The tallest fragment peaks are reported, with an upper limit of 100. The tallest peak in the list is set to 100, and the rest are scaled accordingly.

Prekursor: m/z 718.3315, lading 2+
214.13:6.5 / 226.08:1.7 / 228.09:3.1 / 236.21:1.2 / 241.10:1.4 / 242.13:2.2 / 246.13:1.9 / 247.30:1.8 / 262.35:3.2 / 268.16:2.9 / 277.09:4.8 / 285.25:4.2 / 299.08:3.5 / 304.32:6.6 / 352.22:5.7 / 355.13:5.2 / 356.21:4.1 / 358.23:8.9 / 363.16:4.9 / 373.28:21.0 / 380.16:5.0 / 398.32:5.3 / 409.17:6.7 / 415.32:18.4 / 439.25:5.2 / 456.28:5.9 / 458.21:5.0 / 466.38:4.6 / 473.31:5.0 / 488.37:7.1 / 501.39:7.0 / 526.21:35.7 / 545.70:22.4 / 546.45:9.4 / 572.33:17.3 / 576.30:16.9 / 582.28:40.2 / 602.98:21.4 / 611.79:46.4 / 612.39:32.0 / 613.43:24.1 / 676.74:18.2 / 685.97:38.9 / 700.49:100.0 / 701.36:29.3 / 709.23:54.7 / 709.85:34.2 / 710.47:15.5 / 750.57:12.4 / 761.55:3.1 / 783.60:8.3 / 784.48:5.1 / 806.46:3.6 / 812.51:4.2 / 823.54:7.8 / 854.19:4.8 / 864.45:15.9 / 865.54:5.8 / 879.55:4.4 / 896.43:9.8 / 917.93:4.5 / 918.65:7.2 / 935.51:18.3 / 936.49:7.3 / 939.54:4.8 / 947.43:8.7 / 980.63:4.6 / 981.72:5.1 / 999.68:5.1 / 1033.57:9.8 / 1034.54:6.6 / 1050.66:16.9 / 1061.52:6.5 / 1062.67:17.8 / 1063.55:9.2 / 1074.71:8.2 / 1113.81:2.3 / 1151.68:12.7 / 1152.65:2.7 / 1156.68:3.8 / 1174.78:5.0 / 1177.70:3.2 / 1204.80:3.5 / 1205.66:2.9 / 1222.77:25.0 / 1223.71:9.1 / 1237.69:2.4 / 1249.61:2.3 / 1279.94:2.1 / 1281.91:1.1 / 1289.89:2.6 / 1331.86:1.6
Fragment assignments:
- 262.35: y_2 +SR
- 363.16: y_3 +T
- 750.57: y_6 +HSY
- 864.45: y_7 +N
- 935.51: y_8 +A
- 1050.66: y_9 +D
- 1151.68: y_10 +T
- 576.30: y_10^2
- 1222.77: y_11 +A
- 611.79: y_11^2
- 214.13: b_2 +NV
- 285.25: b_3 +A
- 501.39: b_5 +TD
- 572.33: b_6 +A
- 823.54: b_8 +NH
- 1174.78: b_11 +SYT
- 1033.57: y_9-17
- 602.98: y_11-18^2
- 268.16: b_3-17
- 806.46: b_8-17
- 1156.68: b_11-18
- 358.23: a_4
- 473.31: a_5
- 526.21: y_4 or y_9^2
- 709.23: parent-18^2
- 865.54: y_7 iso1
- 936.49: y_8 iso1
- 1034.54: y_9-17 iso1
- 1152.65: y_10 iso1
- 1223.71: y_11 iso1
Proposed sequence: NVATDANHSYTSR (high)
Formula: C58H90N20O23; Theoretical neutral mass: 1434.6488 Da; Precursor error: -0.2 ppm; Explained intensity: 38%; Bond coverage: 9 of 12; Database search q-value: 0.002; Source protein: UPF0478 protein SAV1739 (SAV1739, Q99TC5); Protein positions: 148-160; Observed mass: 1434.648 Da; Cleavage: one end was not made by the enzyme

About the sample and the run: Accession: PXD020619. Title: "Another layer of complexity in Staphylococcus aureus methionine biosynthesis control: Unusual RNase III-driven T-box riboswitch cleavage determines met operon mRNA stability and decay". In terms of species, the sample is from Staphylococcus aureus subsp. aureus str. Newman. Conditions of this sample: strain: Newman; material: cells; medium: chemically defined medium without methionine; treatment: methionine addition after methionine deprivation; dose: 10 mM methionine. enzyme=trypsin. The fragment scans are low resolution (about ±0.5 m/z).